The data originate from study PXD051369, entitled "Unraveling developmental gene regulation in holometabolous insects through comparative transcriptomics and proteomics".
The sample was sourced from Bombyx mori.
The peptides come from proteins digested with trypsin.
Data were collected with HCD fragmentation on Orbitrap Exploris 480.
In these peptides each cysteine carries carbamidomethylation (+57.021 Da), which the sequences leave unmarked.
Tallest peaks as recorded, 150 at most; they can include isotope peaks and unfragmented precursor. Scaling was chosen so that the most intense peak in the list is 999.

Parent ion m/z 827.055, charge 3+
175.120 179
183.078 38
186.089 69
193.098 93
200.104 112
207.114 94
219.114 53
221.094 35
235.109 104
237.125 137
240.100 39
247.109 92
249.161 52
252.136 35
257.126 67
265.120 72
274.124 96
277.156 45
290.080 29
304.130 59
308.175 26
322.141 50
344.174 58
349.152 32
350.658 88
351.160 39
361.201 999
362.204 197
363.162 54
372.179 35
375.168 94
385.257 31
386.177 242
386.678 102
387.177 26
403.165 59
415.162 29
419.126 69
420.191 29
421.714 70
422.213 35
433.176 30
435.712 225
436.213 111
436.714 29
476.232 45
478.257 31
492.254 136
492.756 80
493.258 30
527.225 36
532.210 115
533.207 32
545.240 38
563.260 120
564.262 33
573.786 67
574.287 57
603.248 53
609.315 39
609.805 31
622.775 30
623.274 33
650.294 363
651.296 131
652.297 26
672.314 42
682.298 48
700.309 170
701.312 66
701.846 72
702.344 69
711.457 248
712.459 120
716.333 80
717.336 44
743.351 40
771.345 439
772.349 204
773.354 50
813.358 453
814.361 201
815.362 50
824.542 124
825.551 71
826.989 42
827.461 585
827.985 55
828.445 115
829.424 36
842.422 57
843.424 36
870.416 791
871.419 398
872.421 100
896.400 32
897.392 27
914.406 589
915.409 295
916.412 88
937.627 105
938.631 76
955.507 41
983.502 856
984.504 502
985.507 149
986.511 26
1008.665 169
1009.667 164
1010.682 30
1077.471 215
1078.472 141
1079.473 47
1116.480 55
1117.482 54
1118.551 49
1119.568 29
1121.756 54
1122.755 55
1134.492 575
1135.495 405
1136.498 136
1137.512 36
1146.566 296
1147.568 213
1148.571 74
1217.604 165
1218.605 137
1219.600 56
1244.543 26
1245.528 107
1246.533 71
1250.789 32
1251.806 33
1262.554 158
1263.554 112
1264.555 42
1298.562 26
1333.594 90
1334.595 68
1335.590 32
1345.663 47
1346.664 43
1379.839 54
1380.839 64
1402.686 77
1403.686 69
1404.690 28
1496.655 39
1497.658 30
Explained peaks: 175.120 [y1], 186.089 [int(GQ)], 193.098 [int(GY-CO)], 200.104 [int(AQ)], 207.114 [int(YA-CO)], 219.114 [a2], 221.094 [int(GY)], 235.109 [int(YA)], 237.125 [int(YT-CO)], 247.109 [b2], 249.161 [int(IY-CO)], 257.126 [int(AQG)], 265.120 [int(YT)], 277.156 [int(IY)], 304.130 [int(GYT-H2O)], 308.175 [int(HAV)], 322.141 [int(GYT)], 344.174 [y2-NH3], 349.152 [int(QGY)], 350.658 [b6++], 351.160 [b6++ 13C], 361.201 [y2], 362.204 [y2 13C], 375.168 [b3], 386.177 [b7++], 386.678 [b7++ 13C], 387.177 [b7++ 13C2], 420.191 [int(YAQG)], 435.712 [b8++], 436.213 [b8++ 13C], 436.714 [b8++ 13C2], 476.232 [y3], 492.254 [b9++], 492.756 [b9++ 13C], 493.258 [b9++ 13C2], 545.240 [b5-H2O], 563.260 [y4], 564.262 [y4 13C], 573.786 [b10++], 574.287 [b10++ 13C], 622.775 [y10-H2O++], 623.274 [y10-H2O++ 13C], 650.294 [y5], 651.296 [y5 13C], 652.297 [y5 13C2], 672.314 [a6], 682.298 [b6-H2O], 700.309 [b6], 701.312 [b6 13C], 701.846 [b13++], 702.344 [b13++ 13C], 743.351 [a7], 771.345 [b7], 772.349 [b7 13C], 773.354 [b7 13C2], 813.358 [y6], 814.361 [y6 13C], 815.362 [y6 13C2], 842.422 [a8], 843.424 [a8 13C], 870.416 [b8], 871.419 [b8 13C], 872.421 [b8 13C2], 896.400 [y7-H2O], 914.406 [y7], 915.409 [y7 13C], 916.412 [y7 13C2], 955.507 [a9], 983.502 [b9], 984.504 [b9 13C], 985.507 [b9 13C2], 986.511 [b9 13C3], 1077.471 [y8], 1078.472 [y8 13C], 1079.473 [y8 13C2], 1116.480 [y9-H2O], 1117.482 [y9-H2O 13C], 1134.492 [y9], 1135.495 [y9 13C], 1136.498 [y9 13C2], 1146.566 [b10], 1147.568 [b10 13C], 1148.571 [b10 13C2], 1217.604 [b11], 1218.605 [b11 13C], 1219.600 [b11 13C2], 1244.543 [y10-H2O], 1245.528 [y10-NH3], 1246.533 [y10-NH3 13C], 1262.554 [y10], 1263.554 [y10 13C], 1264.555 [y10 13C2], 1333.594 [y11], 1334.595 [y11 13C], 1335.590 [y11 13C2], 1345.663 [b12], 1346.664 [b12 13C], 1402.686 [b13], 1403.686 [b13 13C], 1404.690 [b13 13C2], 1496.655 [y12], 1497.658 [y12 13C]
Leading candidate: [+26.0157]-YGQSTHAVIYAQGYTYSSDWR
Match probability: 0.70
Other candidates: none in contention